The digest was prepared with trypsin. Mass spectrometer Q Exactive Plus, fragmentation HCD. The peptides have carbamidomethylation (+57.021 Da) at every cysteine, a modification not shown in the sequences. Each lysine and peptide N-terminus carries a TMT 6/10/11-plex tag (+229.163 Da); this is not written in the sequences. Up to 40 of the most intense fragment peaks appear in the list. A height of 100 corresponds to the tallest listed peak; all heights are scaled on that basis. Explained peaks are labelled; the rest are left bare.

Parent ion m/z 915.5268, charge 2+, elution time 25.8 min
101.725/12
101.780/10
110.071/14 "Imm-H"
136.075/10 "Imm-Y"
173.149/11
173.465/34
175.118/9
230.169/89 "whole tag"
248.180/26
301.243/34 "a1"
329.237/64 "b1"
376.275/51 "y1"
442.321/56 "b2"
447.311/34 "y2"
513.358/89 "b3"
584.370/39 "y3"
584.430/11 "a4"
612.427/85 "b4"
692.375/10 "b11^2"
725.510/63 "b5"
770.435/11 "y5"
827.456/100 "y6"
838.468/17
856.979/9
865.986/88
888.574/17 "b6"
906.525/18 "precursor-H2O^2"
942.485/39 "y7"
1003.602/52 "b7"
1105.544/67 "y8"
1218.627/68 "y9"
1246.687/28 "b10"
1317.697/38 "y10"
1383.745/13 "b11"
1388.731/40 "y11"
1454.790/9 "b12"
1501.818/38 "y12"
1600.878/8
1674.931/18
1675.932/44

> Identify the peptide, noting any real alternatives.
VLAVLYDGGEHAK
Assignment confidence: confident